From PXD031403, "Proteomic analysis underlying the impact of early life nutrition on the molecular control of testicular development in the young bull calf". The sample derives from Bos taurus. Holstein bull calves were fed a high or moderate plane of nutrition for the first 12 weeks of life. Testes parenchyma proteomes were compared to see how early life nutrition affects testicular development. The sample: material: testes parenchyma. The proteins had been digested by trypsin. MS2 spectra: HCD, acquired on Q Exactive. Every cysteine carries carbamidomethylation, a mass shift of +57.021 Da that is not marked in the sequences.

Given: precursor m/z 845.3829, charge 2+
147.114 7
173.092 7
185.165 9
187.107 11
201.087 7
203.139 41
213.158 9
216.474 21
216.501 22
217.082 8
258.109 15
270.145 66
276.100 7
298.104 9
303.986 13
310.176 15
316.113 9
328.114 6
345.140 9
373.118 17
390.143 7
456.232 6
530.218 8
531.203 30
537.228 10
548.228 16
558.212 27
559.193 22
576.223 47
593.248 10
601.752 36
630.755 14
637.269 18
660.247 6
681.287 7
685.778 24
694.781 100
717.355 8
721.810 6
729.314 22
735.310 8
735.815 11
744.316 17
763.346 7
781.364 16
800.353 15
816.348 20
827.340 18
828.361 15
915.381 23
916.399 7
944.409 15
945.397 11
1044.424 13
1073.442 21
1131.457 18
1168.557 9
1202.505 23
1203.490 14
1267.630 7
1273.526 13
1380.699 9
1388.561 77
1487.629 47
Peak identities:
y_2 203.14
y_14^2+ 781.36
b_3 258.11
b_4 345.14
b_7 660.25
b_8 816.35
b_9 944.41
b_10 1073.44
b_10^2+ 537.23
b_11 1202.51
b_11^2+ 601.75
b_12 1273.53
b_12^2+ 637.27
b_13 1388.56
b_13^2+ 694.78
b_14 1487.63
b_14^2+ 744.32
b_13-H2O^2+ 685.78
b_14-H2O^2+ 735.31
int AE-CO 173.09
int VL-CO 185.17
int AE 201.09
int VL 213.16
int ES 217.08
int EDA-H2O 298.10
int EDA 316.11
b_14-H2O^2+ M+1 735.82
Candidate peptides:
1. GAESEDARQEEADVLA | confident, 99%
Precursor error: +1.4 ppm
Share of listed intensity explained: 50%
Bond coverage: 11 of 15
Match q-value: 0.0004
Taxon: Bos taurus
Observed mass: 1688.751 Da
Cleavage: one end was not made by the enzyme
Stretches of unproven order: G1-A2, E5-A7, L15-A16